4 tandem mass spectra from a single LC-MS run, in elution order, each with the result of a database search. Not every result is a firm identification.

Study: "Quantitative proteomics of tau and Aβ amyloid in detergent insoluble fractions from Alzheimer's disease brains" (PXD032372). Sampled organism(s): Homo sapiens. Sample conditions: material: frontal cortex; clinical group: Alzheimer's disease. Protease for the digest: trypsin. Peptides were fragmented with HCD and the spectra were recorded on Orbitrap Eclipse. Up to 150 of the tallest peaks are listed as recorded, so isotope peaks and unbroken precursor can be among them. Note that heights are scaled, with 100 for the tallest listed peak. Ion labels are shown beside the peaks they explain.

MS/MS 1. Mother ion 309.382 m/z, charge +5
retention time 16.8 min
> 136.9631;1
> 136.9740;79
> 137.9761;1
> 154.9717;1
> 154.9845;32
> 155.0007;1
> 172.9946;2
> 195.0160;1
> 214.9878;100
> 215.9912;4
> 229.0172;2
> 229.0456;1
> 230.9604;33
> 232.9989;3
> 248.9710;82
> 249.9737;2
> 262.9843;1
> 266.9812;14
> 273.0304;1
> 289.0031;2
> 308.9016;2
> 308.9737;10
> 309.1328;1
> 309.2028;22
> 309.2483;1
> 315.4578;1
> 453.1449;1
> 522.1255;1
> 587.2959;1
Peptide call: none found

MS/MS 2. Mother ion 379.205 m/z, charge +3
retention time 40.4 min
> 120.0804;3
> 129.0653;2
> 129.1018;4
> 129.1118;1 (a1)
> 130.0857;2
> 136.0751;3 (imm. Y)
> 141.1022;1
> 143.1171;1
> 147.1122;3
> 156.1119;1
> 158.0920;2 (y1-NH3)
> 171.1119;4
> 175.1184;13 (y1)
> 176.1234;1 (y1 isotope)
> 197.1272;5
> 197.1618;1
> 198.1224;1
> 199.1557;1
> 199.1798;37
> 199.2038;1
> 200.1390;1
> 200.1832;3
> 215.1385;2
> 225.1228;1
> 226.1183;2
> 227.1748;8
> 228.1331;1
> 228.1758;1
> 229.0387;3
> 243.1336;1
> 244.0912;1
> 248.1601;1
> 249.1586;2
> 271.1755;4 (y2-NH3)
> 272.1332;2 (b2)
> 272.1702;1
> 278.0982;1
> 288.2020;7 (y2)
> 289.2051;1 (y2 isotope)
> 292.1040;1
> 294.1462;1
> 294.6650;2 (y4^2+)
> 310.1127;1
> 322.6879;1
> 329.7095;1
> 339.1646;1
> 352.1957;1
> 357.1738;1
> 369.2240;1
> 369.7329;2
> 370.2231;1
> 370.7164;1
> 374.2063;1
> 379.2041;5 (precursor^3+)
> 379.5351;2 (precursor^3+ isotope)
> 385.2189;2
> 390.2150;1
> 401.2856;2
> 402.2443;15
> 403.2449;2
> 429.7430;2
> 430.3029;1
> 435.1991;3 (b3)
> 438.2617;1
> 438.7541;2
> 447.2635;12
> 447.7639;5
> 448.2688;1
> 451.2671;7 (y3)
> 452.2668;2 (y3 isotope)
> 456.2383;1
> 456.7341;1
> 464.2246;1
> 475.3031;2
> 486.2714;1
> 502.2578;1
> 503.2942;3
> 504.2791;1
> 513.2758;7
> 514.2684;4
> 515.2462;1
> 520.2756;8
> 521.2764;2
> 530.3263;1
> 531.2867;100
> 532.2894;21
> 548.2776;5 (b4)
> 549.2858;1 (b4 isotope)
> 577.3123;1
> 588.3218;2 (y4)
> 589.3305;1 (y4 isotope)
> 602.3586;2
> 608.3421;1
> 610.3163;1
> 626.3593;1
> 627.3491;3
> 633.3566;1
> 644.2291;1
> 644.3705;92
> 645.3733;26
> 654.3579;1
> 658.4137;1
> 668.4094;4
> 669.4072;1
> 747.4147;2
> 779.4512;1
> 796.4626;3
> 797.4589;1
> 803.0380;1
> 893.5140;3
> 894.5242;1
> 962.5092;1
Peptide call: RDYLHYIR, 90%
Theoretical neutral mass: 1134.5934 Da; Cleavages seen: 6 of 7

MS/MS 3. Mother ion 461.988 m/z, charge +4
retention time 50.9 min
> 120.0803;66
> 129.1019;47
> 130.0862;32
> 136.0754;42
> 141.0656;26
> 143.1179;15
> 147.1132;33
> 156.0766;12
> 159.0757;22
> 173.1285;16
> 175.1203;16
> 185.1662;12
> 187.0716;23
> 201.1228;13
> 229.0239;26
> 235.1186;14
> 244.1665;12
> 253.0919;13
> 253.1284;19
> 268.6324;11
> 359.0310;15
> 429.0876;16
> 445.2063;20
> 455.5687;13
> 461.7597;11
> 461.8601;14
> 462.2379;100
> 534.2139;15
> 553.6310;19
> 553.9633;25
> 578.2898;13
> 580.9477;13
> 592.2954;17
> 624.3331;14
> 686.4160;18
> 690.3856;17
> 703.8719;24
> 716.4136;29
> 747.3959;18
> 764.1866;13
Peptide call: not identified

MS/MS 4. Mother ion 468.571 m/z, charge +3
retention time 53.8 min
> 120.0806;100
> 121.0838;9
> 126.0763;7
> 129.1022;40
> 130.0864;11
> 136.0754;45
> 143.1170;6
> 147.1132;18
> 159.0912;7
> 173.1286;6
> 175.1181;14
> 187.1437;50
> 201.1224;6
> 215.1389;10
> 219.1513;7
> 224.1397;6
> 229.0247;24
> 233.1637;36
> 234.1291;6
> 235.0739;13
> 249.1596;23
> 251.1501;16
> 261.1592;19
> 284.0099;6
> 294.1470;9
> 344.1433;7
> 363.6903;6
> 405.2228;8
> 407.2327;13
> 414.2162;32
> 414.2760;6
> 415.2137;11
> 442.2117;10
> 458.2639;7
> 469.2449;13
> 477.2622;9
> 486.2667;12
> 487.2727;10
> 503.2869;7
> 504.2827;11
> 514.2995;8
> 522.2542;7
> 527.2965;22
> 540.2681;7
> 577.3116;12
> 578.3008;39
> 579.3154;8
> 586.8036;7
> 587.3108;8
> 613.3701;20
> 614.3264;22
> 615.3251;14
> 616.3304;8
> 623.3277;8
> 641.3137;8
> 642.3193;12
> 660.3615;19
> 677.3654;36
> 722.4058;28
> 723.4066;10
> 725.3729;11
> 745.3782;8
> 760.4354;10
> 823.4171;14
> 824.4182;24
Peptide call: no confident match